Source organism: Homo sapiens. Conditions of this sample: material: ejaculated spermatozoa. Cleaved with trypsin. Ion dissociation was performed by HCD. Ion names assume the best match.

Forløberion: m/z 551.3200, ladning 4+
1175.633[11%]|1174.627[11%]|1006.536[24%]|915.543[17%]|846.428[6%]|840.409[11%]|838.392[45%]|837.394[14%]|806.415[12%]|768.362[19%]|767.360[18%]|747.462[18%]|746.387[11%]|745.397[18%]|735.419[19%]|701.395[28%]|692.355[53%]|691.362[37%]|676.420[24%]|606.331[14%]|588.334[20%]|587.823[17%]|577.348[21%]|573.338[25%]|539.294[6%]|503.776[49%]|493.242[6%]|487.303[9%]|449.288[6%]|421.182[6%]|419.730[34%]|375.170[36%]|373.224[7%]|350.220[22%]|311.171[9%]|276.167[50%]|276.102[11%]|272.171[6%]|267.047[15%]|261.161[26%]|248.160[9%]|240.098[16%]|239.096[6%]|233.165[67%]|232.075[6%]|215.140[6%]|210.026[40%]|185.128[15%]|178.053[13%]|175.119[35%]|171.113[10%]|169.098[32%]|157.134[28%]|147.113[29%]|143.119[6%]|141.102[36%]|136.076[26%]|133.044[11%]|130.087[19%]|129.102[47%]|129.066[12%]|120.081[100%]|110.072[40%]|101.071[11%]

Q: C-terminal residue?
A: R, that is, arginine.

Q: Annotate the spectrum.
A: 175.119: y1+; 276.167: y2+; 373.224: y3+; 573.338: y5+; 701.395: y6+; 419.730: y7++; 1006.536: y9+; 503.776: y9++; 539.294: y10++; 1174.627: y11+; 587.823: y11++; 350.220: b3+; 449.288: b4+; 577.348: b5+; 676.420: b6+; 915.543: b9+; 101.071: Q immonium; 110.072: H immonium; 1175.633: y11+ iso1

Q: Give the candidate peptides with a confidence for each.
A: VLHVQVAPALPAPAHQSLPTR (confidence 0.99)